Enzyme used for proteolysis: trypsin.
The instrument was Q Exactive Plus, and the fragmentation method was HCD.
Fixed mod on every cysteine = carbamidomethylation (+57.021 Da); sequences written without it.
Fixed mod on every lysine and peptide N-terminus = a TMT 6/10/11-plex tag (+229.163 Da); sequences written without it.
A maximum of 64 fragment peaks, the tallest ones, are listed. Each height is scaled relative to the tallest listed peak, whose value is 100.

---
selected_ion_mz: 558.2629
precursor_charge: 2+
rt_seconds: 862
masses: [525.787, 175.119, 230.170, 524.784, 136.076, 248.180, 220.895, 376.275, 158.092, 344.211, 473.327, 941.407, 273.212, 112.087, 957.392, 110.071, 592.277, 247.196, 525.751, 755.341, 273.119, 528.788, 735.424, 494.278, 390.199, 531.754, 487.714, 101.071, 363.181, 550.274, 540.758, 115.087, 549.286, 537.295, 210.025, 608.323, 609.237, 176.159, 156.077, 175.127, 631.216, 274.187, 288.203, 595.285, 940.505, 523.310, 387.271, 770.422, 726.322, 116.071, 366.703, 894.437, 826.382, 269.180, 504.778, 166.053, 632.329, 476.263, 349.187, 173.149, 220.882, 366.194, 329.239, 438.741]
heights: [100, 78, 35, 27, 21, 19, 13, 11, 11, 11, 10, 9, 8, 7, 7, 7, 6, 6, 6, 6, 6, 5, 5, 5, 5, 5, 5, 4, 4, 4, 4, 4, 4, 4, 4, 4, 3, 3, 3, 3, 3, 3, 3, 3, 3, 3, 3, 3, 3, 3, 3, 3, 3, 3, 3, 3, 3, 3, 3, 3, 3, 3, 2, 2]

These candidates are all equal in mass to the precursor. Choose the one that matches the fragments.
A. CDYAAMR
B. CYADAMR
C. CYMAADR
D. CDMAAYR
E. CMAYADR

Choice E (CMAYADR). Ion types: b and y; matched: 4 for A, 4 for B, 6 for C, 4 for D and 8 for E.

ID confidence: almost certain
Interpreted peaks:
175.119 y1
595.285 y5
726.322 y6
390.199 b1
592.277 b3
755.341 b4
826.382 b5
941.407 b6
158.092 y1-NH3
273.119 y2-NH3
112.087 R-NH3 immonium
136.076 Y immonium
230.170 cleaved tag